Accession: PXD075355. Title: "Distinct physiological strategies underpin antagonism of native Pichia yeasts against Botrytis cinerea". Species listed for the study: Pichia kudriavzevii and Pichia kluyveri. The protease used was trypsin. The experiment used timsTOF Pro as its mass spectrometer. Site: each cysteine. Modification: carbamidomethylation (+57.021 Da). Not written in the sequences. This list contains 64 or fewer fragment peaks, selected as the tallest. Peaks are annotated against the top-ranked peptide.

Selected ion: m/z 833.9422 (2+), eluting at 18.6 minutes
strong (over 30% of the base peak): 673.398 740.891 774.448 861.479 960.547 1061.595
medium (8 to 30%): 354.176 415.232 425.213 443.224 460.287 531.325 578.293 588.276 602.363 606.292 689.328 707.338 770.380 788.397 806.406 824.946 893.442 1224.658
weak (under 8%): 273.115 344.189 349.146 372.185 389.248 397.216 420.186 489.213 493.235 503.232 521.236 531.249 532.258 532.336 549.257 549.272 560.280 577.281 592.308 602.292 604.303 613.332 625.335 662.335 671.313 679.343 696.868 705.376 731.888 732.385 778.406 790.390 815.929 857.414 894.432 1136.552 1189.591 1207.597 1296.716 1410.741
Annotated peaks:
* 389.248 = y3
* 460.287 = y4
* 531.325 = y5
* 602.363 = y6
* 673.398 = y7
* 774.448 = y8
* 861.479 = y9
* 960.547 = y10
* 1061.595 = y11
* 1224.658 = y12
* 705.376 = y15++
* 740.891 = y16++
* 372.185 = b5
* 443.224 = b6
* 606.292 = b7
* 707.338 = b8
* 806.406 = b9
* 893.442 = b10
* 1136.552 = b13
* 1207.597 = b14
* 696.868 = y15-NH3++
* 731.888 = y16-H2O++
* 732.385 = y16-NH3++
* 354.176 = b5-H2O
* 425.213 = b6-H2O
* 588.276 = b7-H2O
* 689.328 = b8-H2O
* 788.397 = b9-H2O
* 1189.591 = b14-H2O
* 415.232 = a6
* 578.293 = a7
* 679.343 = a8
* 778.406 = a9
* 824.946 = prec-H2O++
Best candidate: SVAGGAYTVSTAAAATIR
Assignment confidence: secure
PTMs: none
Formula: C71H119N21O25
Backbone bonds with an ion: 13 of 17
Precursor neutral mass: 1665.870 Da
Stretches of unproven order: S1-V2, T16-R18